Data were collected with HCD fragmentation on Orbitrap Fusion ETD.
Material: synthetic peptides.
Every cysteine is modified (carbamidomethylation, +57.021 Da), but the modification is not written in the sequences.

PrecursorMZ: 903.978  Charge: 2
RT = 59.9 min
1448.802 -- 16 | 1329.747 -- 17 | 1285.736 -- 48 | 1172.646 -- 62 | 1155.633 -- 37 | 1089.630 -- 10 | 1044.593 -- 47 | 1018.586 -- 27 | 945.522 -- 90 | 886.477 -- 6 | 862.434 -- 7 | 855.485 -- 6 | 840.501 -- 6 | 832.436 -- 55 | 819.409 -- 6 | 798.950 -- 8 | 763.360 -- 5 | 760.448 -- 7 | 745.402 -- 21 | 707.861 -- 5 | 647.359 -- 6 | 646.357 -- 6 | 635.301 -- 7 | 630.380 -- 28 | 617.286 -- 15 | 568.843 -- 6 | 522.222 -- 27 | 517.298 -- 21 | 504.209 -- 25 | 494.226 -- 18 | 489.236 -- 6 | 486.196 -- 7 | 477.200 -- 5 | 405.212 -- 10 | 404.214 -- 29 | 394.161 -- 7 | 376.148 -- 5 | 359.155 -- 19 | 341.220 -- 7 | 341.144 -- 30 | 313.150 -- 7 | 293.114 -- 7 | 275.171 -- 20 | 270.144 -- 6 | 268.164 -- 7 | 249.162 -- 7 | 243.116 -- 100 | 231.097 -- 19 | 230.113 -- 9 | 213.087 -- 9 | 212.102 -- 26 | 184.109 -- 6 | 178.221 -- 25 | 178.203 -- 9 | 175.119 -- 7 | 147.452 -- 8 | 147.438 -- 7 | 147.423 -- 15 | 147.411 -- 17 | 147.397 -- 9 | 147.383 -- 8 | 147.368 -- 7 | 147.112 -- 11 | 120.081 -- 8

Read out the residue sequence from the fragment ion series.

From precursor m/z 903.978 and charge 2+, the neutral mass comes to 1805.941 Da.

With water plus a proton (19.018) as the starting point, the y ladder from the C-terminus reads:
y1 147.112: +128.094 = K
y(n) 275.171: +128.059 = maybe Q, or A + G; order not shown
y(n) 404.214: +129.043 = E
y(n) 517.298: +113.084 = L/I
y(n) 630.380: +113.082 = L/I
y(n) 745.402: +115.022 = D
y(n) 832.436: +87.034 = S
y(n) 945.522: +113.086 = L/I
y(n) 1044.593: +99.071 = V
y(n) 1172.646: +128.053 = Q
y(n) 1285.736: +113.090 = L/I
y(n) 1448.802: +163.066 = Y
Step from the last y ion to MH+: 358.15 = a stretch of undetermined residues

From a start of one proton (1.007), the b ions read from the N-terminal end:
b(n) 230.113: +229.106 = maybe Q + T; order not shown
b(n) 359.155: +129.042 = E
b(n) 522.222: +163.067 = Y
b(n) 635.301: +113.079 = L/I
b(n) 763.360: +128.059 = Q
b(n) 862.434: +99.074 = V

What the steps support is <gap 229.106>EYLQVLSDLLE<gap 128.059>K; they leave the rest open. Mass does not tell L from I, so L stands for either.

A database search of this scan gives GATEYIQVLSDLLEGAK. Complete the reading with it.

229.106: GAT, 229.106 by calculation
128.059: GA, 128.059 by calculation
The whole peptide comes to 1805.941 Da, against 1805.941 measured.

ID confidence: 99%
Annotation: 147.112 (y1), 275.171 (y3), 404.214 (y4), 517.298 (y5), 630.380 (y6), 745.402 (y7), 832.436 (y8), 945.522 (y9), 1044.593 (y10), 1172.646 (y11), 1285.736 (y12), 1448.802 (y13), 230.113 (b3), 359.155 (b4), 522.222 (b5), 635.301 (b6), 763.360 (b7), 862.434 (b8), 1155.633 (y11-NH3), 212.102 (b3-H2O), 341.144 (b4-H2O), 504.209 (b5-H2O), 617.286 (b6-H2O), 494.226 (a5), 213.087 (TE-H2O internal), 231.097 (TE internal), 293.114 (EY internal), 341.220 (IQV internal), 376.148 (TEY-H2O internal), 394.161 (TEY internal), 405.212 (YIQ internal)